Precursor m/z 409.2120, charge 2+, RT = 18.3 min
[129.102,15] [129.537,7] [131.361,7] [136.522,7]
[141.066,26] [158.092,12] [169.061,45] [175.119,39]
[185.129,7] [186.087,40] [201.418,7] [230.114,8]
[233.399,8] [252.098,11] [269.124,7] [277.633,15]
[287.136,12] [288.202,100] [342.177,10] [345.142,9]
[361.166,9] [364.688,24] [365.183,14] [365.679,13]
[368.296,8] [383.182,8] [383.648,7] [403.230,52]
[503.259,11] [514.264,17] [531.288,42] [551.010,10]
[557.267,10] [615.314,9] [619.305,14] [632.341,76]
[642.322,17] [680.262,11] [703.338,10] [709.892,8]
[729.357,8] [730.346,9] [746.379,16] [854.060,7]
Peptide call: ANTQDLR
Assignment confidence: very strong, 99%
Mods: none
Formula: C32H56N12O13
Calculated monoisotopic mass: 816.4090 Da
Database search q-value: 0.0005
Source protein: Rho-associated protein kinase 1 (ROCK1, Q13464)
Protein positions: 1022-1028
Organism: Homo sapiens
Precursor neutral mass: 816.409 Da
Peak annotations:
- 175.119: y(1) +R
- 288.202: y(2) +L
- 403.230: y(3) +D
- 531.288: y(4) +Q
- 632.341: y(5) +T
- 746.379: y(6) +N
- 186.087: b(2) +AN
- 287.136: b(3) +T
- 514.264: y(4)-NH3
- 615.314: y(5)-NH3
- 729.357: y(6)-NH3
- 364.688: y(6)-H2O²⁺
- 365.183: y(6)-NH3²⁺
- 169.061: b(2)-NH3
- 269.124: b(3)-H2O
- 158.092: a(2)
- 230.114: int TQ
- 345.142: int TQD

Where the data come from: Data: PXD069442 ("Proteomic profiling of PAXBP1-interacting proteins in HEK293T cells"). In terms of species, the sample is from Homo sapiens. Conditions of this sample: strain: HEK293T; material: cells; extract: in-gel tryptic digest of gel slices. The digesting enzyme was trypsin. Acquisition details: instrument Orbitrap Fusion, fragmentation HCD.